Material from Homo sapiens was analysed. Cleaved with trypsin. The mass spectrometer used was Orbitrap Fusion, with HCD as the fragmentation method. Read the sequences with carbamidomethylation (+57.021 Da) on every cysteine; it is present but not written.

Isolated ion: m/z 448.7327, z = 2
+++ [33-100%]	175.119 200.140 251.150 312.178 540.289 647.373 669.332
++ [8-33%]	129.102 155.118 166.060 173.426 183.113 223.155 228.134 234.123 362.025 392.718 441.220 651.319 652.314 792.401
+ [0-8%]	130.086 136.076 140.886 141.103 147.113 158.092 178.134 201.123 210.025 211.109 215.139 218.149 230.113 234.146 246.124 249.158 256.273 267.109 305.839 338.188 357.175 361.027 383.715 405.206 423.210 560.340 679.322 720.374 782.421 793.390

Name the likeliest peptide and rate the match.
1) NLEVEHR [0.99]

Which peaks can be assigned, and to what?
y5 669.332
a2 200.140
y4 540.289
y1 175.119
y2 312.178
y3 441.220
y5-18 651.319
b2 228.134
b3 357.175
b2-17 211.109
y6 782.421
y1-17 158.092
EH internal 267.109
y3-18 423.210

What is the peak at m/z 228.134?
The annotation at m/z 228.134 is b2, which stands for the first 2 residues (NL), charge 1+.